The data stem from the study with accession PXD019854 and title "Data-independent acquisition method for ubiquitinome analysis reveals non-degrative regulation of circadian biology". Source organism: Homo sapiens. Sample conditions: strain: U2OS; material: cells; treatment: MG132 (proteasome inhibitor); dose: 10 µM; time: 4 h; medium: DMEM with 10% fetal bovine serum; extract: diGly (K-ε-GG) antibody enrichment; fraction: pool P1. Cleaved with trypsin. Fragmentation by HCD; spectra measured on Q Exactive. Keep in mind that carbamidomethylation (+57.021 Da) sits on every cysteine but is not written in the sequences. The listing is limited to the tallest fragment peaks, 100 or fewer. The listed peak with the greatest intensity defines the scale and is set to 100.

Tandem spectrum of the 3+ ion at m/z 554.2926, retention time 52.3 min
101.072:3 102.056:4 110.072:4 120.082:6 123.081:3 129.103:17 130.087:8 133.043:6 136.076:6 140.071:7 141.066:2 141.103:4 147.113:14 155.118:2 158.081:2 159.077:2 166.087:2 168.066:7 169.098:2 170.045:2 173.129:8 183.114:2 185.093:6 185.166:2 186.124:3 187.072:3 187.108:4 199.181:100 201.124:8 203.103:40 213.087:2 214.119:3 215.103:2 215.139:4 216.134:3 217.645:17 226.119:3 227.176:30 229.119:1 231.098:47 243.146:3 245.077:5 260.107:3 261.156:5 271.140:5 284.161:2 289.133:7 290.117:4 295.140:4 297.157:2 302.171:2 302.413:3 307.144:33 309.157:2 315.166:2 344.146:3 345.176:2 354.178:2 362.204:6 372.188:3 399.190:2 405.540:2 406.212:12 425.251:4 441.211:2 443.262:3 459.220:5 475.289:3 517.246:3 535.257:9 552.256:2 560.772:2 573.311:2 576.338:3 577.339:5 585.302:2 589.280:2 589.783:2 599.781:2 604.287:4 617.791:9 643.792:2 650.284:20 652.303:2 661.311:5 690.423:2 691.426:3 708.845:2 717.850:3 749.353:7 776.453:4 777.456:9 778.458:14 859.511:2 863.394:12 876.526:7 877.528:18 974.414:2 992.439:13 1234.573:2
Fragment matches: immonium E (102.056), y1-H2O (129.103), y1-NH3 (130.087), immonium C(cam) (133.043), y1 (147.113), int(LS-CO) (173.129), int(LS-H2O) (183.114), int(NV-CO) (186.124), int(VD-CO) (187.108), a2 (199.181), int(LS) (201.124), int(NV) (214.119), int(VD) (215.103), b2 (227.176), int(EV) (229.119), int(DE) (245.077), int(VC) (260.107), y2-H2O (289.133), y2-NH3 (290.117), y2 (307.144), int(VDE) (344.146), int(K(+114.04)E-H2O) (354.178), int(K(+114.04)E) (372.188), y3 (406.212), int(LSK(+114.04)-H2O) (425.251), y10(3+) (441.211), int(LSK(+114.04)) (443.262), int(SK(+114.04)E) (459.220), y4-H2O (517.246), y4 (535.257), int(K(+114.04)ENV) (585.302), y9(2+) (617.791), y5 (650.284), y10-H2O(2+) (652.303), y10(2+) (661.311), y11-H2O(2+) (708.845), y11(2+) (717.850), y6 (749.353), y7 (863.394), y8 (992.439), y9 (1234.573)
Best match: LILSK(+114.04)ENVDEVCK - high, 99%
Modified residues: a diglycine remnant of ubiquitin on K5
Molecular formula: C70H121N19O25S
Theoretical neutral mass: 1659.8502 Da
Error: +3.5 ppm
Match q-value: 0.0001
Likely interfering peptide: TEVSLTLTNK, charge 2, m/z 553.31; its peaks: b2 (231.098), y2 (261.156), y3 (362.204), y4 (475.289), y5 (576.338), y7 (776.453)